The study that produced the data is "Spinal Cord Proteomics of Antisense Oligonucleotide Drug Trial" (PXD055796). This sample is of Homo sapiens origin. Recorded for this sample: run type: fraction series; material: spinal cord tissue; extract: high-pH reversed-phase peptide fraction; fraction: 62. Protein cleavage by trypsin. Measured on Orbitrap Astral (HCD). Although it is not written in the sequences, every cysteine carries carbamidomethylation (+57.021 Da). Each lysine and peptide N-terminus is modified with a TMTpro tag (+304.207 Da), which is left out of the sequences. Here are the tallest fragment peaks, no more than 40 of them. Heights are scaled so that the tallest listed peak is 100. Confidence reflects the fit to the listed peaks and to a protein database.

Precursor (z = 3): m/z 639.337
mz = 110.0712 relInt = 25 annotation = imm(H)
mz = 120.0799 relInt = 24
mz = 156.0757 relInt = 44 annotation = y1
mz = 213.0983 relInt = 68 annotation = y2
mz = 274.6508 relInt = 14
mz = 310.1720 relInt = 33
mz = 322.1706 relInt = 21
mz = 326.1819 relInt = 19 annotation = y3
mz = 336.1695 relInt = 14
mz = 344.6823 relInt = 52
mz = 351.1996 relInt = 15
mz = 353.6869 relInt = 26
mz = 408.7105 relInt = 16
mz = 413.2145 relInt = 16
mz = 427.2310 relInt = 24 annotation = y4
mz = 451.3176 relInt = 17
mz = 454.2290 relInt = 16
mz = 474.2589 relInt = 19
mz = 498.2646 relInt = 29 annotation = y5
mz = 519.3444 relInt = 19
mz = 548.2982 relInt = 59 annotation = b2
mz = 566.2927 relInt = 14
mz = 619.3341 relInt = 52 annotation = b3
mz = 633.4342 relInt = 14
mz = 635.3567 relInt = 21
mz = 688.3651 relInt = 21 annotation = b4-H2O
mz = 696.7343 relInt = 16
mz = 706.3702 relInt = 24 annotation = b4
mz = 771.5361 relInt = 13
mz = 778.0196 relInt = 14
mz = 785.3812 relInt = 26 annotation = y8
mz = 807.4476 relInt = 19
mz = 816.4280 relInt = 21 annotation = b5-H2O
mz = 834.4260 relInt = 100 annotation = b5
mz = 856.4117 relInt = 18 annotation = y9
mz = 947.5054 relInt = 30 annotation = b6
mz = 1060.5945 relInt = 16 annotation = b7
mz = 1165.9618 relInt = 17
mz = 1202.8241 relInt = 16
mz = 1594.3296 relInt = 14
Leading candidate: DQASQLLAGTEATLGH 99%
Elemental formula: C75[13C]7H135N21[15N]2O29 | Explained intensity: 56% | Cleavages seen: 12 of 15 | Taxon: Homo sapiens | Peptide ends: one end was not made by the enzyme | Order not fixed by the main ion series: D1-Q2, G9-E11